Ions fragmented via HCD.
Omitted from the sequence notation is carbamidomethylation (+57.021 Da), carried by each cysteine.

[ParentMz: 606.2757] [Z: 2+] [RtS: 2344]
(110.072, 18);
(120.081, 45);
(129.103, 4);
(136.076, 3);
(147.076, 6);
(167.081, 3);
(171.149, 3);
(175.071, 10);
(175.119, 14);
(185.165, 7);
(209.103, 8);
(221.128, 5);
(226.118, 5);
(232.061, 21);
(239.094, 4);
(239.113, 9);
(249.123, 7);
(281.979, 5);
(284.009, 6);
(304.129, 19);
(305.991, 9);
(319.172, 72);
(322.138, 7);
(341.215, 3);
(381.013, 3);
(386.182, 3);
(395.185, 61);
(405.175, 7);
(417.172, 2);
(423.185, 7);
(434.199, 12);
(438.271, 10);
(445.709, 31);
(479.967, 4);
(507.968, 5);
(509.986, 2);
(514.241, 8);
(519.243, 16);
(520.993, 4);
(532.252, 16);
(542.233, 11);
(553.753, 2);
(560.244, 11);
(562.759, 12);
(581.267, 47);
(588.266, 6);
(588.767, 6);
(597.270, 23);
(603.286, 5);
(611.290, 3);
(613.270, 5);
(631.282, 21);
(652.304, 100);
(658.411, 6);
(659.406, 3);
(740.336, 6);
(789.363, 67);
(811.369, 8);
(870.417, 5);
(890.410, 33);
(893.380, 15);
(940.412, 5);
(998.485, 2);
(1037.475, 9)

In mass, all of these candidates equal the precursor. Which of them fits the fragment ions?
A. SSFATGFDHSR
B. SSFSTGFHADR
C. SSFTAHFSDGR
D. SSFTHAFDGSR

D fits best.

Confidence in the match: almost certain
Annotation:
imm H	110.072
imm F	120.081
a2	147.076
b2	175.071
y1	175.119
int HA	209.103
int FT-CO	221.128
int TH	239.113
int FT	249.123
b3-H2O	304.129
y3	319.172
b3	322.138
y7-H2O^2+	386.182
y7^2+	395.185
b4-H2O	405.175
y4-NH3	417.172
b4	423.185
y4	434.199
y8^2+	445.709
y9^2+	519.243
a5	532.252
b5-H2O	542.233
y10-H2O^2+	553.753
b5	560.244
y10^2+	562.759
y5	581.267
p-H2O^2+	597.270
a6	603.286
b6-H2O	613.270
b6	631.282
y6	652.304
y7	789.363
y8	890.410
b8	893.380
y9	1037.475